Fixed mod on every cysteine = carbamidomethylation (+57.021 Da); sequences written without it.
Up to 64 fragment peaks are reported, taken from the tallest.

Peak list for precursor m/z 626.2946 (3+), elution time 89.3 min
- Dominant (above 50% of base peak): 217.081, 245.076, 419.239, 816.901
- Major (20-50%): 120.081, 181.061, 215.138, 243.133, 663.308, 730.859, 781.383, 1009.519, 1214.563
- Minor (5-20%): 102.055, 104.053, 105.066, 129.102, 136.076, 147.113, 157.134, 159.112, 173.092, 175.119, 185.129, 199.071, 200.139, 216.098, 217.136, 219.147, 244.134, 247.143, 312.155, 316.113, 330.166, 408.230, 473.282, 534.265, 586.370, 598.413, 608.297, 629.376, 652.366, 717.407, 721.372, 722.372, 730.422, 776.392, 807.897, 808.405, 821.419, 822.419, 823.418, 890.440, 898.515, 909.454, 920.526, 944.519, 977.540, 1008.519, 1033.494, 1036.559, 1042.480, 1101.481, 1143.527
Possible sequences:
  DEATGERLDNLEDPFR [0.99]
PTMs: none | Formula: C78H121N23O31 | Mass error: +1.1 ppm | Explained intensity: 62% | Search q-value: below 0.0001 | Neutral mass: 1875.862 Da | Order not shown by the fragments: D1-E2, G5-D9, P14-F15
Fragment ions: b2 at 245.076, y3 at 419.239, a2 at 217.081, y14++ at 816.901, y13++ at 781.383, imm F at 120.081, y12++ at 730.859, internal-LE-CO at 215.138, b11 at 1214.563, y5 at 663.308, internal-LE at 243.133, y1 at 175.119, b3 at 316.113, y4 at 534.265, imm E at 102.055, y14-H2O++ isotope at 808.405, y7 at 890.440, y14-H2O++ at 807.897, b10 at 1101.481, internal-LE isotope at 244.134, internal-AT at 173.092, y6 at 776.392

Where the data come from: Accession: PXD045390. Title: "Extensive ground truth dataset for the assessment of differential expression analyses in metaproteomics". The digestion used trypsin. Note that the data were acquired on Orbitrap Exploris 480 with HCD fragmentation.